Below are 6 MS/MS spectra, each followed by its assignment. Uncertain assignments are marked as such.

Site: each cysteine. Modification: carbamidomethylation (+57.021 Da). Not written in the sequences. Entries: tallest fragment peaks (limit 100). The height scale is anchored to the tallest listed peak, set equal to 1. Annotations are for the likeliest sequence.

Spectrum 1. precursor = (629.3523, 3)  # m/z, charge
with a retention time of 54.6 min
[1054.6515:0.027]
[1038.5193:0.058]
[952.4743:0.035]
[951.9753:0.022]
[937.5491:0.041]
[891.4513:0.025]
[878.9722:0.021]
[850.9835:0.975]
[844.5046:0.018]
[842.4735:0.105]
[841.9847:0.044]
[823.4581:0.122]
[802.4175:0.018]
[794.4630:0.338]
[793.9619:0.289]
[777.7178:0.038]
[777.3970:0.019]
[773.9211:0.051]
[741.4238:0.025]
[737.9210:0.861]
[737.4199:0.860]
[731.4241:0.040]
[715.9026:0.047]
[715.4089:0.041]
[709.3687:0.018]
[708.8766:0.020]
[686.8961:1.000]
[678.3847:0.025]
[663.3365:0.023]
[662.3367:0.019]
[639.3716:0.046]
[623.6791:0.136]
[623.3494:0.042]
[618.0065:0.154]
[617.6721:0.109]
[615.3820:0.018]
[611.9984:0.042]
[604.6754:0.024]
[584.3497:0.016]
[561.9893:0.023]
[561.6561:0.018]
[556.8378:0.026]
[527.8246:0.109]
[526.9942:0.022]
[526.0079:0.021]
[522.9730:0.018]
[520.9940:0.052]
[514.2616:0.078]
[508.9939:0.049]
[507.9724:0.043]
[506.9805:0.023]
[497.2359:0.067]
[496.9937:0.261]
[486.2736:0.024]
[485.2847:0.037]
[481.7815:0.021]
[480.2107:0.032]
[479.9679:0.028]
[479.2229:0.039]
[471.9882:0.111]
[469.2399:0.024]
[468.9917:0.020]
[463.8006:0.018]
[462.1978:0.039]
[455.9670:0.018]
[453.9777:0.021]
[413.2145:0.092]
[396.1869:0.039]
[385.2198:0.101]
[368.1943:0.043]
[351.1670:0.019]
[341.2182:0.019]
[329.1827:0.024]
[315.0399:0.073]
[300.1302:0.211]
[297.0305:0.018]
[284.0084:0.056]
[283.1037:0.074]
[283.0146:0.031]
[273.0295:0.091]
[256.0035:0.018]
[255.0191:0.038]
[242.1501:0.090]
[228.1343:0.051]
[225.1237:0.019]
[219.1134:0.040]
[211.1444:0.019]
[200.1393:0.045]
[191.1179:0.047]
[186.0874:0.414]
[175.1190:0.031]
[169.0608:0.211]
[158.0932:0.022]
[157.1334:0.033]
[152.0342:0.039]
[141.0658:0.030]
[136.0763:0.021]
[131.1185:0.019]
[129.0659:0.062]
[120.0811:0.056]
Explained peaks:
y1: 175.1190
y8++: 463.8006
y9++: 556.8378
y11++: 686.8961
y12++: 737.4199
y13++: 793.9619
y14++: 850.9835
b2: 186.0874
b3: 300.1302
b4: 413.2145
b5: 514.2616
y11-NH3++: 678.3847
y14-H2O++: 841.9847
y14-NH3++: 842.4735
b2-NH3: 169.0608
b3-NH3: 283.1037
b4-NH3: 396.1869
b5-NH3: 497.2359
a2: 158.0932
a4: 385.2198
parent-H2O+++: 623.3494
parent-NH3+++: 623.6791
internal NL-CO: 200.1393
internal NL: 228.1343
internal LQ: 242.1501
internal NLT: 329.1827
immonium Y: 136.0763
y12++ isotope: 737.9210
y13++ isotope: 794.4630
Rank 1: GQNLTPYWALRLQGLR
Confidence: highly likely
Not ruled out: none close
Modifications: none
Bond coverage: 7 of 15
Protein match: Protein FAM234B (FAM234B, A2RU67)
Measured neutral mass: 1885.035 Da

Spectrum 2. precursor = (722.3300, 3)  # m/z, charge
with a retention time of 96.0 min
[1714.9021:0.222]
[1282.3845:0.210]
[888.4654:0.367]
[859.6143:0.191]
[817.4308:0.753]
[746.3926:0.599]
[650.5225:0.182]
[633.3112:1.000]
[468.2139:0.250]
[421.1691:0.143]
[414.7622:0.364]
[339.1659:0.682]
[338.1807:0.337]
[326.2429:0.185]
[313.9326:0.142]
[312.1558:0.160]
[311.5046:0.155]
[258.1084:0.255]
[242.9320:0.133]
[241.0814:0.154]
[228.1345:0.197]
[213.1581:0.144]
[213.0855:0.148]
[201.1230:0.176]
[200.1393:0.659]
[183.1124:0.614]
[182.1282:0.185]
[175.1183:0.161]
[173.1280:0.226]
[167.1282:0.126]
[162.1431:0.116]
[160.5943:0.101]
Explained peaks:
y1: 175.1183
y2: 338.1807
y5: 633.3112
y6: 746.3926
y7: 817.4308
y8: 888.4654
b2: 228.1345
b3-NH3: 339.1659
a2: 200.1393
internal QE: 258.1084
Rank 1: QVQEVSSDGGCEAALGTHYR isolated at M+1
Confidence: highly likely
Not ruled out: none close
Modifications: only the fixed ones
Bond coverage: 7 of 19
Measured neutral mass: 2163.968 Da (M+1 peak)

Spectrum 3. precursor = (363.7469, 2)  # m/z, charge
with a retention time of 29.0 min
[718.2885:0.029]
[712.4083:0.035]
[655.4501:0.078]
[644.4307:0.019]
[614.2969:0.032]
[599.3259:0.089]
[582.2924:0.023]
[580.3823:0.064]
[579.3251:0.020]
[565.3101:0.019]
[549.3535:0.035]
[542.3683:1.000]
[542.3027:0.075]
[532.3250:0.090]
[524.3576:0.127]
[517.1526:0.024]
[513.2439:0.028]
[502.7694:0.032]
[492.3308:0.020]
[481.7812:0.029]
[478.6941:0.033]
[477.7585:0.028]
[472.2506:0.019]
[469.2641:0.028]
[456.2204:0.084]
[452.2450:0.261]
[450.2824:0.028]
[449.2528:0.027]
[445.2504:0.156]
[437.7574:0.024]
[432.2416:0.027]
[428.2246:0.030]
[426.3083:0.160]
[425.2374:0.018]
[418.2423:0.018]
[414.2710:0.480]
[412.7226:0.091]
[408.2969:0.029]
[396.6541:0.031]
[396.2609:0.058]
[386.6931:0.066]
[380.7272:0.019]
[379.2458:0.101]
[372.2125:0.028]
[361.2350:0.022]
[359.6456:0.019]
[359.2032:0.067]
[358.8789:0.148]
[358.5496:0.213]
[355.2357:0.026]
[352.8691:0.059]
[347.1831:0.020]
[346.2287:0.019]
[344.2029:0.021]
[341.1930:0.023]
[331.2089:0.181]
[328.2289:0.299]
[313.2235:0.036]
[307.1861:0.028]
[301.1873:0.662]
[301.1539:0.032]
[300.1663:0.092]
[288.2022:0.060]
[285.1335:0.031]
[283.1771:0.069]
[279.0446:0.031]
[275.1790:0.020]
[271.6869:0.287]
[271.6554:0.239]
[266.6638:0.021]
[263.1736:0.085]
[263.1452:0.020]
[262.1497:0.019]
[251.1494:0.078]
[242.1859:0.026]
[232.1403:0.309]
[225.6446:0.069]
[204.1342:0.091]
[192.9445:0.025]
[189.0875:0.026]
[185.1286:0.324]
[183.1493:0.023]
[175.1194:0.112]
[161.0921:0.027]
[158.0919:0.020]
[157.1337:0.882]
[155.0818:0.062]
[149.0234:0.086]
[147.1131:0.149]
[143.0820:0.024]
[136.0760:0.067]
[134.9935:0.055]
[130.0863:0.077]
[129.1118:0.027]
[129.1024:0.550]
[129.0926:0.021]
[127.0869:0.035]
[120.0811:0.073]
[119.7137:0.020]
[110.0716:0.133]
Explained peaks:
y1: 147.1131
y2: 204.1342
y3: 301.1873
y4: 414.2710
y5: 542.3683
y5++: 271.6869
y6: 655.4501
y6++: 328.2289
b2: 185.1286
b3: 313.2235
b4: 426.3083
b6: 580.3823
y1-H2O: 129.1024
y1-NH3: 130.0863
y3-H2O: 283.1771
y4-H2O: 396.2609
y5-NH3++: 263.1736
b4-H2O: 408.2969
a2: 157.1337
parent-NH3++: 355.2357
internal PG-CO: 127.0869
internal PG: 155.0818
internal LK: 242.1859
Rank 1: ALKLPGK
Confidence: almost certain
Not ruled out: none close
Modifications: none
Bond coverage: 6 of 6
Protein match: Protein FAM234B (FAM234B, A2RU67)
Measured neutral mass: 725.479 Da

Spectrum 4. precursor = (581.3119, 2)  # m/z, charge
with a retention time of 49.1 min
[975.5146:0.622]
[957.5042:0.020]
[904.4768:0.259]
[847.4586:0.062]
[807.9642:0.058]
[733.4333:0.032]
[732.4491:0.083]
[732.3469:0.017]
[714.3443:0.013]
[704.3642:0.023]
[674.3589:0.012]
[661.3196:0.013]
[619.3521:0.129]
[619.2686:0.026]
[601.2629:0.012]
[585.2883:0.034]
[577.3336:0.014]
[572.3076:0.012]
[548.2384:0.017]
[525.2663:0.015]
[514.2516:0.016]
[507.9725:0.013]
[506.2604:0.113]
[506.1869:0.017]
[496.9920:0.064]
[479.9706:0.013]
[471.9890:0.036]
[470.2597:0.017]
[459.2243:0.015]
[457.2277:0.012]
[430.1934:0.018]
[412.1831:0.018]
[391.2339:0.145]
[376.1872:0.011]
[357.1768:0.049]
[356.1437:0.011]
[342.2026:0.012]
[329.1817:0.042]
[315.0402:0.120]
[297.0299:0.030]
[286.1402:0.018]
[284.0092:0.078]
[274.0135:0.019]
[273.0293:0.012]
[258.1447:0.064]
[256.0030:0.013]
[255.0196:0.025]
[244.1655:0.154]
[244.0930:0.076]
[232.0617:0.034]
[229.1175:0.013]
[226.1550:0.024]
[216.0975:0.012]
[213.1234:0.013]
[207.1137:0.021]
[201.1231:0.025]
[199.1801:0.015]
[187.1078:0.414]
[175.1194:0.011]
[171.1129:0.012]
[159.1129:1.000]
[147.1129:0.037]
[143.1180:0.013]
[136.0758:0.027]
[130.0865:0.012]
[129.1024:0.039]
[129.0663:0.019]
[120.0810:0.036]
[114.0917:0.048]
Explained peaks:
y1: 147.1129
y2: 244.1655
y3: 391.2339
y4: 506.2604
y7: 847.4586
y8: 904.4768
y9: 975.5146
b2: 187.1078
b3: 258.1447
b5: 430.1934
y1-H2O: 129.1024
y1-NH3: 130.0865
y2-H2O: 226.1550
y9-H2O: 957.5042
b5-H2O: 412.1831
b6-H2O: 525.2663
a2: 159.1129
parent-H2O++: 572.3076
internal AG: 129.0663
internal VA-CO: 143.1180
internal VA: 171.1129
internal DI-CO: 201.1231
internal DI: 229.1175
internal AGD: 244.0930
internal GDI: 286.1402
internal DII: 342.2026
internal AGDI: 357.1768
internal IDF: 376.1872
internal DIID: 457.2277
immonium F: 120.0810
Rank 1: SVAGDIIDFPK
Confidence: almost certain
Not ruled out: none close
Modifications: none
Bond coverage: 8 of 10
Protein match: BPI fold-containing family B member 3 (BPIFB3, P59826)
Measured neutral mass: 1160.609 Da

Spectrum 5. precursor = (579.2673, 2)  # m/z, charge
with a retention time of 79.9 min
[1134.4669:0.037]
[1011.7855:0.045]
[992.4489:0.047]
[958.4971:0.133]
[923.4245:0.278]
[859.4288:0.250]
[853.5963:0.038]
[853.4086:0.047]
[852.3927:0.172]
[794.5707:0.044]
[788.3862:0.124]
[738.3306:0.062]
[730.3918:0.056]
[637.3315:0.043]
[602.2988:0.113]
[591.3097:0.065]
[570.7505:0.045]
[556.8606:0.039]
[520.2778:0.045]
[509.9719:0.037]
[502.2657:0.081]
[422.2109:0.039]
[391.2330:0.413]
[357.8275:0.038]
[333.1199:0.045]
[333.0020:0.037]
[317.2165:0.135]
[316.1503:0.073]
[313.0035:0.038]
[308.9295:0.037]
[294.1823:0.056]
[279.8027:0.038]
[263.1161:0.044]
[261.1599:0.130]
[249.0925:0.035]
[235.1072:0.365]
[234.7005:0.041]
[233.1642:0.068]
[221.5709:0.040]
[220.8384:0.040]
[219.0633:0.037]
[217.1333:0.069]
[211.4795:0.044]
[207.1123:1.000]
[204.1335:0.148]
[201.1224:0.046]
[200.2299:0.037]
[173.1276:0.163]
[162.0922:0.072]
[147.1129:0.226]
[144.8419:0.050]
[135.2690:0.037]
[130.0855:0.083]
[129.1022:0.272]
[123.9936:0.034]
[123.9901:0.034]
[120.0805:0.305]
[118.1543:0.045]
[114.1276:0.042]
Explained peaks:
y1: 147.1129
y2: 294.1823
y3: 391.2330
y4: 520.2778
y5: 591.3097
y7: 852.3927
y8: 923.4245
b2: 235.1072
y1-H2O: 129.1022
y1-NH3: 130.0855
y4-H2O: 502.2657
y8-CH4SO: 859.4288
a2: 207.1123
parent-NH3++: 570.7505
internal ANM[+15.9949]: 333.1199
immonium F: 120.0805
Rank 1: SFANM[+15.9949]AEPFK
Confidence: almost certain
Not ruled out: none close
Modifications: oxidation on M5
Bond coverage: 7 of 9
Protein match: Protein-glucosylgalactosylhydroxylysine glucosidase (PGGHG, Q32M88)
Measured neutral mass: 1156.520 Da

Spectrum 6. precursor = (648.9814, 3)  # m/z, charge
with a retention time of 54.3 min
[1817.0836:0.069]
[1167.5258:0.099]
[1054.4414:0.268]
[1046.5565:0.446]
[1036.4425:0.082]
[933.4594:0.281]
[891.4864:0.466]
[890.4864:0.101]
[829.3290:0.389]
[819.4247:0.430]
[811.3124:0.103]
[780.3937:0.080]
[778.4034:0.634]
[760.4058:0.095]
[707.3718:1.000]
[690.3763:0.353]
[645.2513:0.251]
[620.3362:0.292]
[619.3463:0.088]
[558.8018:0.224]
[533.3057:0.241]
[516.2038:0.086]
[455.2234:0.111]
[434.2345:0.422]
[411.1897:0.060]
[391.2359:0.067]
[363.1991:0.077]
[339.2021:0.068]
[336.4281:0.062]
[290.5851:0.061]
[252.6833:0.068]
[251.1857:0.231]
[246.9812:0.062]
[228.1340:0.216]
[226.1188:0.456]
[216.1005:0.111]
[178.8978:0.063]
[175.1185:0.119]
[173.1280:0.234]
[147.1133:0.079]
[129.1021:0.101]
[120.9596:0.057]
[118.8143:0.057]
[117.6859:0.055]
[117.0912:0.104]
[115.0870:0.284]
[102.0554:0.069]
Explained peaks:
y1: 175.1185
y3: 363.1991
y4: 434.2345
y5: 533.3057
y6: 620.3362
y7: 707.3718
y8: 778.4034
y9: 891.4864
y11++: 558.8018
b5: 516.2038
b6: 645.2513
b8: 829.3290
b10: 1054.4414
b11: 1167.5258
b8-H2O: 811.3124
internal PQ: 226.1188
internal PQL: 339.2021
internal EPSP: 411.1897
immonium E: 102.0554
Rank 1: AN[+0.9840]NSQEPSPQLASSVASTR
Confidence: about even
Not ruled out: ANN[+0.9840]SQEPSPQLASSVASTR - less likely; ANNSQ[+0.9840]EPSPQLASSVASTR - less likely
The doubt is over which residue is modified.
Protein match: PDZ and LIM domain protein 5 (PDLIM5, Q96HC4)
Measured neutral mass: 1943.922 Da

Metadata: The specimen is from Homo sapiens. Digestion was done with trypsin. For these spectra the fragmentation method was HCD.